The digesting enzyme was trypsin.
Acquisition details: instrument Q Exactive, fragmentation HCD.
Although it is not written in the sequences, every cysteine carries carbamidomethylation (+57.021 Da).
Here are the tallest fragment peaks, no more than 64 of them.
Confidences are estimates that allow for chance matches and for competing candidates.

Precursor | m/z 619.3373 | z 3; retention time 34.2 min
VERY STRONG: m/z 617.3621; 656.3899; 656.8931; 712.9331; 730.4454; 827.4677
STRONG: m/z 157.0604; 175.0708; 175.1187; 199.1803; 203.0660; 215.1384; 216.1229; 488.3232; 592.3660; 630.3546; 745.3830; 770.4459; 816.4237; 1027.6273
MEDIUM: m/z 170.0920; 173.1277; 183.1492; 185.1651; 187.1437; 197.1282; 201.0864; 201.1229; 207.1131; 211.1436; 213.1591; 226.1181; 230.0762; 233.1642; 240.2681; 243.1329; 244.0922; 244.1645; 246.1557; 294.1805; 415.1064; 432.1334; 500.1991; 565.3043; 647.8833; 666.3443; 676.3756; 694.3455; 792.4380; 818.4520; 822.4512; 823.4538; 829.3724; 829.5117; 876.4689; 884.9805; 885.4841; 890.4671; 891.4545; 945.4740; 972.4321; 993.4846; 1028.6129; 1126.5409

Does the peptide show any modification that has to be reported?
No, there is none to report.

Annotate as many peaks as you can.
175.1187  y1
488.3232  y4
617.3621  y5
730.4454  y6
829.5117  y7
592.3660  y10++
656.3899  y11++
712.9331  y12++
770.4459  y13++
827.4677  y14++
884.9805  y15++
203.0660  b2
432.1334  b4
829.3724  b7
1126.5409  b10
647.8833  y11-NH3++
876.4689  y15-NH3++
415.1064  b4-NH3
175.0708  a2
173.1277  int(TV-CO)
185.1651  int(VL-CO)
201.1229  int(TV)
213.1591  int(VL)
215.1384  int(LE-CO)
230.0762  int(DN)
243.1329  int(LE)
656.8931  y11++ isotope
885.4841  y15++ isotope

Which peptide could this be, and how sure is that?
#1 SDNDLQRPTVLESLIR - 90%

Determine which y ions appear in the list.
y1, y4, y5, y6, y7, y10, y11, y12, y13, y14 and y15.